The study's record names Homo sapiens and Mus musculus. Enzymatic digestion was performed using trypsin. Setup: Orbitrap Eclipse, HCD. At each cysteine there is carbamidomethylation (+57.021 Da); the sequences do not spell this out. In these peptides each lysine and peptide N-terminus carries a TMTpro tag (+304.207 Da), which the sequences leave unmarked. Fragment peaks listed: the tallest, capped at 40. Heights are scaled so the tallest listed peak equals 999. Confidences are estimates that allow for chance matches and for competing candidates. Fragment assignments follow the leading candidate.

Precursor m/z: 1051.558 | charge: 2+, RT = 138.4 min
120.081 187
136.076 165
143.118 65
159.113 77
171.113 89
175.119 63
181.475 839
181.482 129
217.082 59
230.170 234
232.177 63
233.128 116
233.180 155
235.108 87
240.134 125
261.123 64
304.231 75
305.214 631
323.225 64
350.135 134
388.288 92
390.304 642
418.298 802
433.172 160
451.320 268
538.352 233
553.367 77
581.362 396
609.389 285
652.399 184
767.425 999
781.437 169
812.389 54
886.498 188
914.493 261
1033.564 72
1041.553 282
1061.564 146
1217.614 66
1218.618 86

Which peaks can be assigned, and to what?
767.425 is b4 | 418.298 is b1 | 390.304 is a1 | 305.214 is cleaved tag | 581.362 is b2 | 609.389 is y3 | 1041.553 is y7 | 451.320 is y1 | 914.493 is b5 | 538.352 is y2 | 886.498 is a5 | 120.081 is imm. F | 652.399 is b3 | 781.437 is y5 | 136.076 is imm. Y | 433.172 is PYGD internal | 1061.564 is b6 | 350.135 is YAN(+0.98) internal | 233.128 is PY-CO internal | 235.108 is YA internal | 553.367 is a2 | 1033.564 is a6 | 261.123 is PY internal

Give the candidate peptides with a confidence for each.
IYAN(+0.98)FFPYGDASK (high)